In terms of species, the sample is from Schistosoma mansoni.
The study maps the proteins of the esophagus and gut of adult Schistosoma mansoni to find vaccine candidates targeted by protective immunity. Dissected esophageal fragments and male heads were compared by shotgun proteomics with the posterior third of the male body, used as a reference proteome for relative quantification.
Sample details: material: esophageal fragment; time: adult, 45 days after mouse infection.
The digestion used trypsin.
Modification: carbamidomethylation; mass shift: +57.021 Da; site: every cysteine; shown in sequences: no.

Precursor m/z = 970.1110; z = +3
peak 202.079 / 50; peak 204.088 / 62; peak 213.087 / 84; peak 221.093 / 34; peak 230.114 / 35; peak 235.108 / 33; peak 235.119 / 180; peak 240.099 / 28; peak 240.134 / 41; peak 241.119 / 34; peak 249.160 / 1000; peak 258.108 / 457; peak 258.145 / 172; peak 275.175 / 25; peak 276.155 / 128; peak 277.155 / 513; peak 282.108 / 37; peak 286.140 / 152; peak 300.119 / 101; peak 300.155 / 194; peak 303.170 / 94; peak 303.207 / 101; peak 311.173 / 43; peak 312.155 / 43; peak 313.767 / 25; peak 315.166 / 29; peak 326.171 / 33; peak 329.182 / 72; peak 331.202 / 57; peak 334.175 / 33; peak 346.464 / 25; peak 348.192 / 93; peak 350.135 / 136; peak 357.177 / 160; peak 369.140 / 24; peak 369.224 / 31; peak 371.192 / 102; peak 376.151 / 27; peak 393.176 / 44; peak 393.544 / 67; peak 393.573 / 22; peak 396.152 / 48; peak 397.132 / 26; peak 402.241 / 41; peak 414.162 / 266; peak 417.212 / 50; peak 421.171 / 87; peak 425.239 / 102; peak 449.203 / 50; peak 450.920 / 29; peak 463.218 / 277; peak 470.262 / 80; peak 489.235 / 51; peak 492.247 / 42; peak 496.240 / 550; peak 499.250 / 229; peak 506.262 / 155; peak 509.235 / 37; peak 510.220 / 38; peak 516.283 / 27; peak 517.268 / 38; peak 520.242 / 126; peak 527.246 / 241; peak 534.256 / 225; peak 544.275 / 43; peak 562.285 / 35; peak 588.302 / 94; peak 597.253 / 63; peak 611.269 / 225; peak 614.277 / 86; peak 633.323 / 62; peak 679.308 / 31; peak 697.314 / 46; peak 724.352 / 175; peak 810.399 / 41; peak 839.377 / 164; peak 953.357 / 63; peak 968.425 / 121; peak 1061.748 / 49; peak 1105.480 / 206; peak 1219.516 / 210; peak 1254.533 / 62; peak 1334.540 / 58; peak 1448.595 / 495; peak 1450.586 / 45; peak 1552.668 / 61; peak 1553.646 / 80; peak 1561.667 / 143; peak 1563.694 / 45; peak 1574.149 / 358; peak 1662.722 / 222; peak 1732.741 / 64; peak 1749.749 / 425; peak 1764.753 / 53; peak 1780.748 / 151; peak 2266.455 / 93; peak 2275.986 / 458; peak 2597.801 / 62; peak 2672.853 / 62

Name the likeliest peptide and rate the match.
YLADAVPDSNLSTINN(+0.98)NHEDIDGYEK
Certainty: 90%

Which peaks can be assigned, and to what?
213.087: internal PD, 221.093: internal GY, 249.160: a2, 258.108: internal ADA, 258.145: y2-H2O, 276.155: y2, 277.155: b2, 282.108: internal PDS-H2O, 286.140: internal DAV, 300.119: internal PDS, 300.155: internal LAD, 311.173: internal TIN-H2O, 312.155: internal VPD, 315.166: internal SNL, 329.182: internal TIN, 348.192: b3, 350.135: internal GYE, 357.177: internal ADAV, 371.192: internal LADA, 414.162: internal PDSN, 449.203: internal IDGY, 463.218: b4, 496.240: y4, 506.262: a5, 527.246: internal PDSNL, 534.256: b5, 611.269: y5, 614.277: internal PDSNLS, 633.323: b6, 724.352: y6, 839.377: y7, 968.425: y8, 1105.480: y9, 1219.516: y10, 1334.540: y11, 1448.595: y12, 1561.667: y13, 1662.722: y14, 1732.741: y15-NH3, 1749.749: y15, 2275.986: y20